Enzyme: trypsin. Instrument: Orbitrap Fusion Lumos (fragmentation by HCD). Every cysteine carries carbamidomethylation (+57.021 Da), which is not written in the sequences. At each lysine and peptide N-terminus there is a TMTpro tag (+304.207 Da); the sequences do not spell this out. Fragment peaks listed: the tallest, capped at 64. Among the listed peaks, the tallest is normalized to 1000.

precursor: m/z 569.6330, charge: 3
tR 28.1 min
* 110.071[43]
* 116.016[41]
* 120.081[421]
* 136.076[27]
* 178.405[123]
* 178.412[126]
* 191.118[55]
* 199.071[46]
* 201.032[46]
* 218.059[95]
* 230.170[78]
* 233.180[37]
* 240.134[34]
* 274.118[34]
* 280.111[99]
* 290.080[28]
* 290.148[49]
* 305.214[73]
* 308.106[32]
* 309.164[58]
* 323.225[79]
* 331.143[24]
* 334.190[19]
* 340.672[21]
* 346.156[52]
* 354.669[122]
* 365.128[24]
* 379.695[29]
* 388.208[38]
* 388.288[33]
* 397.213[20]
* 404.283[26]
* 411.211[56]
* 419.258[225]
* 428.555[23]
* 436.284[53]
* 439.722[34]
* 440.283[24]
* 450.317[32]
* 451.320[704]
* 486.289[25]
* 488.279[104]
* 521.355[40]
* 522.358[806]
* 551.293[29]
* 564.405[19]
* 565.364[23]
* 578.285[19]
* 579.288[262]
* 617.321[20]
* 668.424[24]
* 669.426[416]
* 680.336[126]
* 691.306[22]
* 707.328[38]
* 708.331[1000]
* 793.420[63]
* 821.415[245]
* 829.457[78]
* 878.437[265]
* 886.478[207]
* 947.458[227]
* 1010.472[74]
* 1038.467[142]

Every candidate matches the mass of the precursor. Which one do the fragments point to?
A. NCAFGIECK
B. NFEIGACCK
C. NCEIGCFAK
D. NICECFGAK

C fits best. Matched b and y ions stand at 3 for A, 2 for B, 11 for C and 5 for D.

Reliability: very high, 99%
Fragment annotation: 451.320 y1+; 522.358 y2+; 669.426 y3+; 829.457 y4+; 886.478 y5+; 419.258 b1+; 579.288 b2+; 708.331 b3+; 821.415 b4+; 878.437 b5+; 1038.467 b6+; 691.306 b3-NH3+; 551.293 a2+; 680.336 a3+; 793.420 a4+; 1010.472 a6+; 218.059 int GC; 280.111 int CF-CO; 290.080 int CE; 308.106 int CF; 331.143 int IGC; 365.128 int GCF; 120.081 imm(F); 305.214 tag ion